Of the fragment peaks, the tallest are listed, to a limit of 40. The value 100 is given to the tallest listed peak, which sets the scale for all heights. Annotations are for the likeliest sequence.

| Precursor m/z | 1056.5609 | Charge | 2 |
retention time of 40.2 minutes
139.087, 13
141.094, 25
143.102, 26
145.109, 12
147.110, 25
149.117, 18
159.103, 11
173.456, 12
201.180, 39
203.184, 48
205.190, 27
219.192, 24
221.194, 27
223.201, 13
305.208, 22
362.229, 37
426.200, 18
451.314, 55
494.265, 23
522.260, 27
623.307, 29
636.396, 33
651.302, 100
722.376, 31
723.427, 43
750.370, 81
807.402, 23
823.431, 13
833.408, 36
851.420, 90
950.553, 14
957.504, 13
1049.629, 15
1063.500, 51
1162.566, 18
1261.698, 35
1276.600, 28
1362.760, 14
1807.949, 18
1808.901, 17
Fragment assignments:
451.314,y1 +K[+304.2054]
636.396,y3 +GQ
723.427,y4 +S
950.553,y6 +NI
1049.629,y7 +V
1261.698,y9 +PD
1362.760,y10 +T
362.229,b1 +[+304.2054]-G
522.260,b2 +C[+57.0215]
651.302,b3 +E
750.370,b4 +V
851.420,b5 +T
1063.500,b7 +PD
1162.566,b8 +V
1276.600,b9 +N
833.408,b5-H2O
494.265,a2
623.307,a3
722.376,a4
Peptide call: [+304.2054]-GC[+57.0215]EVTPDVNISGQK[+304.2054] 99%
Mass error: -3.3 ppm
Backbone bonds with an ion: 11 of 13
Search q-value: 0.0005
Precursor neutral mass: 2111.107 Da
Residues whose order the peaks leave open: P6-D7, G12-Q13

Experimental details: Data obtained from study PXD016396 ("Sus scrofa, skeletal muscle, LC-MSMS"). The sample was prepared from Sus scrofa domesticus. The sample: run type: fraction series; strain: Duroc x Landrace x Large White crossbred; material: longissimus dorsi skeletal muscle; multiplexed diets: control (1.31% lysine), lysine deficiency (0.83% lysine), lysine rescue, pooled reference; fraction: 10. Protein cleavage by trypsin. For these measurements the instrument was Orbitrap Fusion and fragmentation was done by HCD.